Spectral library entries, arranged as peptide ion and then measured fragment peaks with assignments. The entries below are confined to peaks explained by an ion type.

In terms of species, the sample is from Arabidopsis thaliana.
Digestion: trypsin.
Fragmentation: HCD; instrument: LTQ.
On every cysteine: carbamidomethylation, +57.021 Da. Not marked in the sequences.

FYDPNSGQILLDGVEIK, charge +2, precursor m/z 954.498
120.081 | 1000 "immonium F";
129.102 | 297 "y1-H2O";
136.076 | 484 "immonium Y";
147.113 | 380 "y1";
212.103 | 383 "int. PN";
260.197 | 302 "y2";
283.144 | 800 "a2";
286.141 | 212 "int. LDG";
299.135 | 224 "int. PNS";
311.139 | 255 "b2";
385.209 | 274 "int. LDGV";
389.238 | 209 "y3";
426.165 | 352 "b3";
545.331 | 463 "y5";
660.358 | 346 "y6";
741.912 | 585 "y14^2+";
773.444 | 307 "y7";
886.535 | 404 "y8";
999.607 | 237 "y9";
1022.446 | 222 "b9";
1184.695 | 232 "y11";
1271.726 | 215 "y12";
1482.818 | 215 "y14"
Confidence: fairly high

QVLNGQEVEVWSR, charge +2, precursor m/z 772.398
101.071 | 204 "a1";
175.119 | 280 "y1";
200.139 | 1000 "a2";
210.123 | 259 "b2-H2O";
228.134 | 888 "b2";
262.151 | 284 "y2";
285.156 | 133 "int. LNG";
323.207 | 161 "b3-H2O";
341.218 | 252 "b3";
448.229 | 435 "y3";
495.256 | 154 "b5-NH3";
547.298 | 271 "y4";
676.341 | 347 "y5";
763.389 | 647 "precursor-H2O^2+";
775.408 | 322 "y6";
904.449 | 336 "y7";
1032.515 | 134 "y8";
1089.530 | 411 "y9";
1203.574 | 464 "y10";
1316.660 | 518 "y11"
Confidence: high

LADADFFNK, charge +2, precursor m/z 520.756
120.081 | 744 "immonium F";
129.102 | 648 "y1-H2O";
130.086 | 193 "y1-NH3";
147.113 | 491 "y1";
157.133 | 1000 "a2";
185.128 | 479 "b2";
244.129 | 165 "y2-NH3";
261.156 | 632 "y2";
302.097 | 191 "int. DAD";
408.225 | 195 "y3";
555.290 | 224 "y4";
741.358 | 151 "y6";
856.381 | 475 "y7";
927.420 | 308 "y8"
Confidence: high